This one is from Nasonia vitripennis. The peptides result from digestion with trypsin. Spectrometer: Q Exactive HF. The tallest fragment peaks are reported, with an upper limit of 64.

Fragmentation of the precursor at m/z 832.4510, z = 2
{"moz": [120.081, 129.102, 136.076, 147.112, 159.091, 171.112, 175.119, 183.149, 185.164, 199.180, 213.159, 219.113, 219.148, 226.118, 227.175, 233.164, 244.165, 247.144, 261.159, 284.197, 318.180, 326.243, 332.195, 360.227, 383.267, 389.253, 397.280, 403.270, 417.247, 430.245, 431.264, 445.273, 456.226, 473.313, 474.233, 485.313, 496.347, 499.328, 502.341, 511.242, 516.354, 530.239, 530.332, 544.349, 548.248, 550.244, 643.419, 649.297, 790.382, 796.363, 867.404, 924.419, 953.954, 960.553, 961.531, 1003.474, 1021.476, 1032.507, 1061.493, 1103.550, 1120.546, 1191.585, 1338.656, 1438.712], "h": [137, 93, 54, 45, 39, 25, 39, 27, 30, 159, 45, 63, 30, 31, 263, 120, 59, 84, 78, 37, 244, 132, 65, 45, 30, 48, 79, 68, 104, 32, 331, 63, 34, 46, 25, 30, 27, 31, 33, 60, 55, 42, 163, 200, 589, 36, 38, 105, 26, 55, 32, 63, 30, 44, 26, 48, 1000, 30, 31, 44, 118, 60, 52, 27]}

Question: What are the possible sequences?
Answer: IIVFAVPGAFTPGC(cam)SK 99%

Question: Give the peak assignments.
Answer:
* 147.112 = y1
* 548.248 = y5
* 649.297 = y6
* 796.363 = y7
* 867.404 = y8
* 924.419 = y9
* 1021.476 = y10
* 511.242 = y10²⁺
* 1120.546 = y11
* 1191.585 = y12
* 1338.656 = y13
* 227.175 = b2
* 326.243 = b3
* 473.313 = b4
* 544.349 = b5
* 643.419 = b6
* 129.102 = y1-H2O
* 530.239 = y5-H2O
* 1003.474 = y10-H2O
* 199.180 = a2
* 516.354 = a5
* 171.112 = internal AV
* 185.164 = internal IV-CO
* 213.159 = internal IV
* 219.113 = internal FA
* 219.148 = internal VF-CO
* 226.118 = internal PGA
* 247.144 = internal VF
* 318.180 = internal VFA
* 360.227 = internal IVF
* 417.247 = internal VFAV
* 431.264 = internal IVFA
* 474.233 = internal PGAFT
* 120.081 = imm(F)

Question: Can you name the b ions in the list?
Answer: b2, b3, b4, b5 and b6.

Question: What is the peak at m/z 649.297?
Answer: m/z: 649.297 | Ion: y6 | Description: the last 6 residues (TPGCSK), charge 1+

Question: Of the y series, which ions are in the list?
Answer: y1, y5, y6, y7, y8, y9, y10, y11, y12 and y13.

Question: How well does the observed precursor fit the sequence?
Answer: We calculate m/z 832.4475, so the error is +4.3 ppm.